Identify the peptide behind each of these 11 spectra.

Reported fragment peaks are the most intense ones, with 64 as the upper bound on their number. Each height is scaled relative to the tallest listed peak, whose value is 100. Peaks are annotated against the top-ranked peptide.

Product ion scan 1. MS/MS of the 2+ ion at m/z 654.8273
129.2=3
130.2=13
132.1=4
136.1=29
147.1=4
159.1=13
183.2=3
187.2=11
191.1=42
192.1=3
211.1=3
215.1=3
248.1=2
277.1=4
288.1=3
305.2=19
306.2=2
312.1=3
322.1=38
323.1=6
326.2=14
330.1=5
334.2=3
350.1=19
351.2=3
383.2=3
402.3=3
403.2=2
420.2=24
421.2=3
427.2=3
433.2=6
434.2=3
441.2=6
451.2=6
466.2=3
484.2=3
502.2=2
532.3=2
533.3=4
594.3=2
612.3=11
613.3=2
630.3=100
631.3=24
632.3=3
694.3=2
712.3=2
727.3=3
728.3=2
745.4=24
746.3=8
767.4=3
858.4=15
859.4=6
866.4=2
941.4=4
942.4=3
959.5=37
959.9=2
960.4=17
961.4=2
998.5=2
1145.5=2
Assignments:
mz,ion
130.2,y1-NH3
147.1,y1
159.1,immonium W
248.1,y2
288.1,y3-NH3
305.2,y3
322.1,a2
350.1,b2
351.2,b2 iso1
402.3,y4-H2O
420.2,y4
421.2,y4 iso1
433.2,b3-H2O
451.2,b3
533.3,y5
612.3,y6-H2O
630.3,y6
631.3,y6 iso1
727.3,y7-H2O
745.4,y7
746.3,y7 iso1
858.4,y8
859.4,y8 iso1
941.4,y9-H2O
959.5,y9
1145.5,y10
Peptide call: YWTLDPIDGTK [0.99]
Formula: C61H89N13O19
Precursor error: +0.2 ppm
Backbone bonds with an ion: 10 of 10
From protein: 3'(2'),5'-bisphosphate nucleotidase (Tery_1792, Q114M3)
Location: 116-126
Species: Trichodesmium erythraeum
Neutral mass: 1307.640 Da

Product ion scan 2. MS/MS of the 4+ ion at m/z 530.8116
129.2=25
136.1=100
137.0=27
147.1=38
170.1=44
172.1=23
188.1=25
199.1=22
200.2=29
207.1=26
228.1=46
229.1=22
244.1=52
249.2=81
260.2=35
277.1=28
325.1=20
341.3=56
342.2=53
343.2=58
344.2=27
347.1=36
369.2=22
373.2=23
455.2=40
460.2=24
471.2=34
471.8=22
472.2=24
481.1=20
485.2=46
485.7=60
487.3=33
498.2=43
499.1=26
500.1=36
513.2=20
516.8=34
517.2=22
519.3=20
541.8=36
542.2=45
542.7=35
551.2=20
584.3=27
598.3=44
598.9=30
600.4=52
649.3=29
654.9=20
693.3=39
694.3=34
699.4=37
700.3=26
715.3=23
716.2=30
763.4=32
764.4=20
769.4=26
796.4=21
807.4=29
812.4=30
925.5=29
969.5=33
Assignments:
mz,ion
129.2,y1-H2O
136.1,immonium Y
147.1,y1
244.1,y2
249.2,a2
277.1,b2
373.2,b3-H2O
460.2,b4-H2O
471.2,y4
485.2,b8++
513.2,b13+++
542.2,b9++
584.3,y5
598.3,b10++
654.9,b11++
693.3,y12++
699.4,y6
769.4,b13++
812.4,y7
925.5,y8
969.5,b8
Peptide call: YINSTRPHIILLDLNLPK [0.99]
Formula: C98H162N26O26
Precursor error: +0.9 ppm
Backbone bonds with an ion: 11 of 17
From protein: Response regulator receiver protein (Tery_4222, Q10X01)
Location: 55-72
Species: Trichodesmium erythraeum
Neutral mass: 2119.217 Da

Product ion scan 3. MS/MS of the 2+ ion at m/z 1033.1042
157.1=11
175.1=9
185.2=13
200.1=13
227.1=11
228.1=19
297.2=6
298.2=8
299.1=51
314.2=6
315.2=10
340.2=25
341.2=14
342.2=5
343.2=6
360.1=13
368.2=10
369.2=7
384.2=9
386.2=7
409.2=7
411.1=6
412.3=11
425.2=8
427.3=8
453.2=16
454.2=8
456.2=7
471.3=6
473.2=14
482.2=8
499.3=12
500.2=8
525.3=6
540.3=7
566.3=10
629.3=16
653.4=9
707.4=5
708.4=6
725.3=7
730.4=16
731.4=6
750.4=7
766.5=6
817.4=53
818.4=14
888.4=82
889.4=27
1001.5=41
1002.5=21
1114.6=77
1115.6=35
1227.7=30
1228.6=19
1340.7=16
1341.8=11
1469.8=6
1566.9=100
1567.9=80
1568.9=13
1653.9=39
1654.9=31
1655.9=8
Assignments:
mz,ion
157.1,a2 or y1-H2O
175.1,y1
185.2,b2
299.1,b3
343.2,y3-NH3
360.1,y3
384.2,a4
412.3,b4
456.2,y4-NH3
471.3,a5
473.2,y4
482.2,b5-NH3
499.3,b5
629.3,y6
707.4,b7-H2O
708.4,b7-NH3
725.3,b7
730.4,y7
731.4,y7 iso1
817.4,y8
818.4,y8 iso1
888.4,y9
889.4,y9 iso1
1001.5,y10
1002.5,y10 iso1
1114.6,y11
1115.6,y11 iso1
1227.7,y12
1228.6,y12 iso1
1340.7,y13
1341.8,y13 iso1
1469.8,y14
1566.9,y15
1567.9,y15 iso1
1653.9,y16
1654.9,y16 iso1
Peptide call: ALNISPELILLASTGVIGQR [0.99]
Formula: C92H161N25O28
Precursor error: -0.2 ppm
Backbone bonds with an ion: 16 of 19
From protein: Arginine biosynthesis bifunctional protein ArgJ (argJ, Q11AB4)
Location: 104-123
Species: Trichodesmium erythraeum
Neutral mass: 2064.194 Da

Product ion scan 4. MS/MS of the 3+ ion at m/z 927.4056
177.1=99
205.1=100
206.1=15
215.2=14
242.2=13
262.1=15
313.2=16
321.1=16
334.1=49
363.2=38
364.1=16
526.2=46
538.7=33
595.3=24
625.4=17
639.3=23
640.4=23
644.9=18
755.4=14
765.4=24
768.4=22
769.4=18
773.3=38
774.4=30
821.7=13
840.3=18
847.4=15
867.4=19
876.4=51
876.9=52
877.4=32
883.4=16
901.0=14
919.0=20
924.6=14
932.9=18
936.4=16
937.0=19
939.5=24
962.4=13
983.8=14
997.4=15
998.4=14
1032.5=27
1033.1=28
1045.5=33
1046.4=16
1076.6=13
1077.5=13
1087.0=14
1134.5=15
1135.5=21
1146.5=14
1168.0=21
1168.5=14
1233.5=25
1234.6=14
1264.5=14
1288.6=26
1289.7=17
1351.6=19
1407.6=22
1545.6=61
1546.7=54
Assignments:
mz,ion
177.1,a2
205.1,b2
262.1,y2
334.1,b3
363.2,y3
526.2,y4
639.3,y5
768.4,y6
883.4,y7
997.4,y8
1134.5,y9
1168.0,y22++
1288.6,y24++
1407.6,y12
Peptide call: GFEIGSGFAGTTM(ox)TGSEHNDELYTDK [0.90]
Formula: C118H174N30O46S
Precursor error: +1.1 ppm
Backbone bonds with an ion: 12 of 25
From protein: Chorismate synthase (aroC, Q110N5)
Location: 245-270
Species: Trichodesmium erythraeum
Neutral mass: 2779.195 Da

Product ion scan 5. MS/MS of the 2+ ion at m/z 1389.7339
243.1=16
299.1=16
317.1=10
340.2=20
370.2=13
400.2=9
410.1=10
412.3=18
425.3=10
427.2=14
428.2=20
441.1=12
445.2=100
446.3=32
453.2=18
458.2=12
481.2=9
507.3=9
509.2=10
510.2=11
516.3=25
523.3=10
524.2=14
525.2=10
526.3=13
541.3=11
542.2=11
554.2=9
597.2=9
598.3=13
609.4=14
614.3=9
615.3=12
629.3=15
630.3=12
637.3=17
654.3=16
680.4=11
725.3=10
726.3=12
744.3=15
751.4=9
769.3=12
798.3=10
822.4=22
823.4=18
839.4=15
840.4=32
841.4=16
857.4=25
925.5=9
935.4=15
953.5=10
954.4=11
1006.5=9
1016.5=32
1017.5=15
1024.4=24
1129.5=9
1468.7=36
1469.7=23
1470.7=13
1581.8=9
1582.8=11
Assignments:
mz,ion
243.1,b2
370.2,b4-NH3
427.2,y4-H2O
441.1,b5-NH3
445.2,y4
446.3,y4 iso1
458.2,b5
516.3,y5
542.2,b6-NH3
629.3,y6
654.3,b7-H2O
744.3,y7
769.3,b8-NH3
798.3,y8-NH3
839.4,b9-H2O
840.4,b9-NH3
841.4,b9-NH3 iso1
857.4,b9
953.5,b10-NH3
1016.5,y11
1017.5,y11 iso1
1024.4,b11-NH3
1129.5,y12
1468.7,y15
1469.7,y15 iso1
1581.8,y16
Peptide call: NQSGATLNAIAGVLPELIGGSADLAPSNK [0.90]
Formula: C119H200N34O42
Precursor error: -1.0 ppm
Backbone bonds with an ion: 11 of 28
From protein: Transketolase (Tery_0450, Q119B5)
Location: 363-391
Species: Trichodesmium erythraeum
Neutral mass: 2777.453 Da

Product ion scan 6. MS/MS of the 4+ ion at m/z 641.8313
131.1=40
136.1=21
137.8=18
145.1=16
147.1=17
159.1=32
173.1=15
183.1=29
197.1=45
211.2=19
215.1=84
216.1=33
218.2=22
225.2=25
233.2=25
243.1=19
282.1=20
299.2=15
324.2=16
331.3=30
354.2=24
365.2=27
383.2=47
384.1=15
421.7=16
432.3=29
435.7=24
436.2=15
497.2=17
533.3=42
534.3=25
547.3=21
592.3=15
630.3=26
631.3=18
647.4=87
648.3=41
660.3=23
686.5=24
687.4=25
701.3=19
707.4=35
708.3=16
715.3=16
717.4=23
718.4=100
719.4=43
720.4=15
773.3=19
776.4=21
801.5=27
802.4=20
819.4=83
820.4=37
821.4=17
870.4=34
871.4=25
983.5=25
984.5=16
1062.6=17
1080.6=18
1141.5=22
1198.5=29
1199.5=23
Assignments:
mz,ion
136.1,immonium Y
147.1,y1
215.1,a2
218.2,y2
225.2,b2-H2O
243.1,b2
282.1,b3-H2O
324.2,y6++
331.3,y3
383.2,b4-H2O
384.1,b4-H2O iso1
432.3,y4
533.3,y5
630.3,y6-NH3
647.4,y6
648.3,y6 iso1
701.3,y7-NH3
718.4,y7
719.4,y7 iso1
801.5,y8-H2O
819.4,y8
820.4,y8 iso1
1062.6,y11-H2O
1080.6,y11
Peptide call: EIGTPIIMHDYLTGGFTANTTLAK [0.90]
Formula: C115H182N28O36S
Precursor error: -1.2 ppm
Backbone bonds with an ion: 10 of 23
Neutral mass: 2563.296 Da

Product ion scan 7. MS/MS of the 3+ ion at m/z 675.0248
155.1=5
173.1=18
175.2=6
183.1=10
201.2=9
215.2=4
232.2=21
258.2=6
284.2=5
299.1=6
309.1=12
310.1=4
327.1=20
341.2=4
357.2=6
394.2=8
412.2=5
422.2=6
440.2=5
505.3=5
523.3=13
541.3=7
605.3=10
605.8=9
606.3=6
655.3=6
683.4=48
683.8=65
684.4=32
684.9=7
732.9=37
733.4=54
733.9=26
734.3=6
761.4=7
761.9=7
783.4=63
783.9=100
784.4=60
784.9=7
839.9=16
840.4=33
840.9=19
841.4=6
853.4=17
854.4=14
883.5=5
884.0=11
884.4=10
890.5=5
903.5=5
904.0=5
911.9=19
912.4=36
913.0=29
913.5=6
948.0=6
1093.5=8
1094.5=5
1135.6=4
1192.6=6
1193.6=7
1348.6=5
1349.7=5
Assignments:
mz,ion
173.1,a2
175.2,y1
183.1,b2-H2O
201.2,b2
215.2,y2-NH3
232.2,y2
258.2,b3
327.1,b4-H2O
440.2,b5-H2O
505.3,y8++
541.3,b6-H2O
605.3,y10++
683.8,y12++
733.4,y13++
783.9,y14++
840.4,y15++
853.4,y7
884.0,y16++
912.4,y17++
1093.5,y9-NH3
1094.5,y9-NH3 iso1
1192.6,y10-NH3
Peptide call: EAGSLTVGVVTRPFTFEGR [0.99]
Formula: C90H143N25O28
Precursor error: -0.4 ppm
Backbone bonds with an ion: 11 of 18
From protein: Cell division protein FtsZ (ftsZ, Q10Y59)
Location: 177-195
Species: Trichodesmium erythraeum
Neutral mass: 2022.053 Da

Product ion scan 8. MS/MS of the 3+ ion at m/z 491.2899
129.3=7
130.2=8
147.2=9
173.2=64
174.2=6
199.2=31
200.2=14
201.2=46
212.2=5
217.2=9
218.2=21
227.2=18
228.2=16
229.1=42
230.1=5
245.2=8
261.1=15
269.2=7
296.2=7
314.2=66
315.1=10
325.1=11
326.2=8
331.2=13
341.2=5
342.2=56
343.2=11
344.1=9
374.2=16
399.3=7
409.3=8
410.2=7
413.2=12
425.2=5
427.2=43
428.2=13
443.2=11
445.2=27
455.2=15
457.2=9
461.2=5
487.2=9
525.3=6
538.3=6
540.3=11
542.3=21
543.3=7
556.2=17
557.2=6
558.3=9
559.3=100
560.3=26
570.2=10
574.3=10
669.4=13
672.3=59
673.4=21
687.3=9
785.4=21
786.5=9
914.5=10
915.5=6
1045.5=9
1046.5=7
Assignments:
mz,ion
147.2,y1
173.2,a2
201.2,b2
218.2,y2
296.2,b3-H2O
314.2,b3
331.2,y3
399.3,a4
409.3,b4-H2O
427.2,b4
445.2,y4
457.2,b8++
540.3,b5-H2O
542.3,y5-NH3
543.3,y5-NH3 iso1
558.3,b5
559.3,y5
560.3,y5 iso1
669.4,b6-H2O
672.3,y6
673.4,y6 iso1
687.3,b6
785.4,y7
786.5,y7 iso1
914.5,y8
915.5,y8 iso1
1045.5,y9
1046.5,y9 iso1
Peptide call: TVIIMELINNIAK [0.99]
Formula: C66H118N16O19S
Precursor error: -0.1 ppm
Backbone bonds with an ion: 11 of 12
From protein: ATP synthase subunit beta (atpD, Q10Z38)
Location: 169-181
Species: Trichodesmium erythraeum
Neutral mass: 1470.848 Da

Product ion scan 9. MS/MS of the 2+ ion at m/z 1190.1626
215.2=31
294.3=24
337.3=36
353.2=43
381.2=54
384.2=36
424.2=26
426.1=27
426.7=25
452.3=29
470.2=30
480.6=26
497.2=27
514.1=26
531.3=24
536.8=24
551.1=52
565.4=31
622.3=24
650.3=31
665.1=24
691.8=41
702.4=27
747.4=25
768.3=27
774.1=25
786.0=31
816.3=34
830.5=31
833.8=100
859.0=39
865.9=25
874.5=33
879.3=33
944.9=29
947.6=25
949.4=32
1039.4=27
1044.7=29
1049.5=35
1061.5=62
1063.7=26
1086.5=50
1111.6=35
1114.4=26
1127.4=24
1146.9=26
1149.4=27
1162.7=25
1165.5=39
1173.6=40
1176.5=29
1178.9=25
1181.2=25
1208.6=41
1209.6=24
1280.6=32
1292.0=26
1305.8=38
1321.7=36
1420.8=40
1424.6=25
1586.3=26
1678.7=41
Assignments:
mz,ion
353.2,a4
381.2,b4
565.4,b6
702.4,b7
830.5,b8
947.6,y8
1061.5,y10
1181.2,prec-H2O++
1208.6,y11
1209.6,y11 iso1
1321.7,y12
1420.8,y13
Peptide call: LPGLIAHQEVIFGGPGQIYTLR [0.90]
Formula: C111H175N29O29
Precursor error: -0.2 ppm
Backbone bonds with an ion: 9 of 21
From protein: 4-hydroxy-tetrahydrodipicolinate reductase (dapB, Q10YI1)
Location: 220-241
Species: Trichodesmium erythraeum
Neutral mass: 2378.311 Da

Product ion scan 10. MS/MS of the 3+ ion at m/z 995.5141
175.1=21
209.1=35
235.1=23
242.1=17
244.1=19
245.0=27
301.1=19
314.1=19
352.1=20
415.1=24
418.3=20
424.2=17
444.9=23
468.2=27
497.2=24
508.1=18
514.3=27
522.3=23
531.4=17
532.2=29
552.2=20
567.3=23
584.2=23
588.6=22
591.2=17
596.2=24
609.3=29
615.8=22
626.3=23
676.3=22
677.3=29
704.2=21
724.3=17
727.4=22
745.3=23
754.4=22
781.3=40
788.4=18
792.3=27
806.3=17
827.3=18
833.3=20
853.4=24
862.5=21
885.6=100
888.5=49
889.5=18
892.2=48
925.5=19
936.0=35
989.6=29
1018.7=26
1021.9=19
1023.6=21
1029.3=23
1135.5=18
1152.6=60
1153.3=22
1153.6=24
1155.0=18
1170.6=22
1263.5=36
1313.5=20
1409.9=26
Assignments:
mz,ion
175.1,y1
209.1,y3++
514.3,y4-H2O
532.2,y4
626.3,b7
724.3,b20+++
727.4,y6-NH3
781.3,y20-H2O+++
888.5,b16++
989.6,prec-H2O+++
1023.6,y17++
1029.3,b19++
1135.5,y10-NH3 or b12-H2O
1152.6,y10
Peptide call: AGEGPTLIEALTYRFRGHSLADPDELR [0.90]
Formula: C131H206N38O42
Precursor error: +1.8 ppm
Backbone bonds with an ion: 9 of 26
From protein: Pyruvate dehydrogenase E1 component subunit alpha (pdhA, Q10UV4)
Location: 248-274
Species: Trichodesmium erythraeum
Neutral mass: 2983.520 Da

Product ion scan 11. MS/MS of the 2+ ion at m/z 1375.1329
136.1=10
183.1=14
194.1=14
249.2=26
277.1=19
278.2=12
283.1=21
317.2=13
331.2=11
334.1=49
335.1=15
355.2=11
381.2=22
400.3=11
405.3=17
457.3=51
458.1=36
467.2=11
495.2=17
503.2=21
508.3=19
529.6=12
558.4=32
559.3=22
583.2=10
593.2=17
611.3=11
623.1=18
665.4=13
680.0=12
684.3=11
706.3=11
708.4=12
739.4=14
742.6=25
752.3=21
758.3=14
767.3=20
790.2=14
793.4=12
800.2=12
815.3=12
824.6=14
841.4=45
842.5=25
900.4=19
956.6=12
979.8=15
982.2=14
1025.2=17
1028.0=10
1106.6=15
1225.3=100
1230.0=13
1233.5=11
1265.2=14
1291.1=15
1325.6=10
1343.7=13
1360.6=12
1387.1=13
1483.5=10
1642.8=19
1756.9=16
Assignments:
mz,ion
136.1,immonium Y
249.2,a2
277.1,b2
334.1,b3
400.3,y4
405.3,a4
457.3,y5
558.4,y6
593.2,b5
739.4,a7
742.6,y8
767.3,b7
841.4,y9
842.5,y9 iso1
956.6,y10
1325.6,y14-NH3
Peptide call: IYGVC(cam)SSYLC(cam)GM(ox)EEGADVAITGPVGK [0.90]
Formula: C117H185N29O41S3
Precursor error: +2.5 ppm
Backbone bonds with an ion: 10 of 25
From protein: Ferredoxin--NADP reductase (Tery_3658, Q10YF4)
Location: 217-242
Species: Trichodesmium erythraeum
Neutral mass: 2748.251 Da

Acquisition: Sampled organism(s): Trichodesmium erythraeum IMS101. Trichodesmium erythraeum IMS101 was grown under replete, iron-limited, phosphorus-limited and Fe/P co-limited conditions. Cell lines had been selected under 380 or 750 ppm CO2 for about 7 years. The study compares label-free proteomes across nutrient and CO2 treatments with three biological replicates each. Recorded for this sample: strain: IMS101. Digestion: trypsin. Data were collected on Orbitrap Fusion. The fragment scans are low resolution (about ±0.5 m/z).